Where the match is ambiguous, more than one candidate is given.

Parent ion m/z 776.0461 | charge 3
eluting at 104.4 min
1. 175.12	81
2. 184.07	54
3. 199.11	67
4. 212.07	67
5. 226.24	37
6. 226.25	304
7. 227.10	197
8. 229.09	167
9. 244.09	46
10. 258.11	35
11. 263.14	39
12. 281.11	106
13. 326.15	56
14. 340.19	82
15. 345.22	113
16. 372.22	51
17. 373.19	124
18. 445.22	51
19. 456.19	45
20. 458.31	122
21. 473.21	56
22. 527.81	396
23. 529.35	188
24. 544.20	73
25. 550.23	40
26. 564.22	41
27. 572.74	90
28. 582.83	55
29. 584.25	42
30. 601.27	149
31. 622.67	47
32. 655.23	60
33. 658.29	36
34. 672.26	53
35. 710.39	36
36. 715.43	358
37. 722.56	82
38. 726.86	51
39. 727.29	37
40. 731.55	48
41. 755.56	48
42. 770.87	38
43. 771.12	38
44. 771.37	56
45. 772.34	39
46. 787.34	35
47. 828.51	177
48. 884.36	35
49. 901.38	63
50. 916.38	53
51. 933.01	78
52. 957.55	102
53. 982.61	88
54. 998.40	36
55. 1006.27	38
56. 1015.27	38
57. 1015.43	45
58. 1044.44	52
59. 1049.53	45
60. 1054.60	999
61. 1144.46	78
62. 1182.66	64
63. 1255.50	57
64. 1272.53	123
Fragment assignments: y1 +R (175.12); y3 +GL (345.22); y4 +L (458.31); y5 +A (529.35); y6 +W (715.43); y7 +I (828.51); y8 +E (957.55); y9 +P (1054.60); y9(2+) (527.81); y10 +Q (1182.66); y18(2+) (1049.53); b2 +NN (229.09); b3 +P (326.15); b4 +F (473.21); b5 +Q (601.27); b6 +G (658.29); b7 +N (772.34); b8 +E (901.38); b9 +N (1015.43); b10 +E (1144.46); b11 +Q (1272.53); y10-H2O(2+) (582.83); b2-NH3 (212.07); b4-NH3 (456.19); b5-NH3 (584.25); b8-NH3 (884.36); b9-NH3 (998.40); b11-NH3 (1255.50); a4 (445.22); internal-PE-CO (199.11); internal-PE (227.10); internal-NE (244.09); internal-EQ (258.11); internal-PEI (340.19); internal-PFQ (373.19)
Possible sequences: {"NNPFQGNENEQPEIWALGLR": "99%"}
Modified residues: none
Calculated monoisotopic mass: 2325.1138 Da
Error: +1.1 ppm
Bonds covered: 17 of 19
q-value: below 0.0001
Measured neutral mass: 2325.116 Da
Stretches of unproven order: G18-L19

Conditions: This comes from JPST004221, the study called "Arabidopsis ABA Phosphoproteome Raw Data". Organism: Arabidopsis thaliana. Sample conditions: strain: Col-0; genotype: wild type; material: root; treatment: abscisic acid (ABA); dose: 50 µM; time: 0 min; extract: phosphopeptide enrichment (HAMMOC). The proteins were cleaved with trypsin. The spectra come from Q Exactive, and fragmentation was by HCD.